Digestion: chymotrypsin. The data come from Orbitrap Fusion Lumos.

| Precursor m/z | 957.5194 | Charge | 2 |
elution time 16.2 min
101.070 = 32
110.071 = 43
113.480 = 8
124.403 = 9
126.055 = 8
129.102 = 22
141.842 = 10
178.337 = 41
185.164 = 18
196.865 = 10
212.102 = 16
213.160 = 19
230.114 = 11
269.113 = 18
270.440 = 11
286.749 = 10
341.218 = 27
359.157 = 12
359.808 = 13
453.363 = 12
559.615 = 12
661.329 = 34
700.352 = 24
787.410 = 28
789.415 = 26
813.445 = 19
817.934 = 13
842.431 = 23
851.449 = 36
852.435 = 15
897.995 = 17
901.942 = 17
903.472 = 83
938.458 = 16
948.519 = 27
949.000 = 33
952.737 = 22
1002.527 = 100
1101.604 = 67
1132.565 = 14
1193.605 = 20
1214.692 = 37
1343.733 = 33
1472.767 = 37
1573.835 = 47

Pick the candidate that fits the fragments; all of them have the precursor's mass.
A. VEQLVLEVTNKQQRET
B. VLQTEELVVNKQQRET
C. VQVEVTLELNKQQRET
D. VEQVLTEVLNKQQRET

Best fit: B
Counting the matched b and y ions gives 4 for A, 16 for B, 4 for C and 4 for D.

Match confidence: almost certain, 99%
Annotation: 661.329 (y5) | 789.415 (y6 +K) | 903.472 (y7 +N) | 1002.527 (y8 +V) | 1101.604 (y9 +V) | 1214.692 (y10 +L) | 1343.733 (y11 +E) | 1472.767 (y12 +E) | 1573.835 (y13 +T) | 787.410 (y13^2) | 851.449 (y14^2 +Q) | 213.160 (b2 +VL) | 341.218 (b3 +Q) | 700.352 (b6 +TEE) | 813.445 (b7 +L) | 897.995 (b15^2) | 842.431 (y14-18^2) | 185.164 (a2) | 948.519 (precursor-18^2) | 949.000 (precursor-17^2) | 212.102 (QT-18 internal) | 230.114 (QT internal) | 359.157 (QTE internal) | 101.070 (Imm-Q)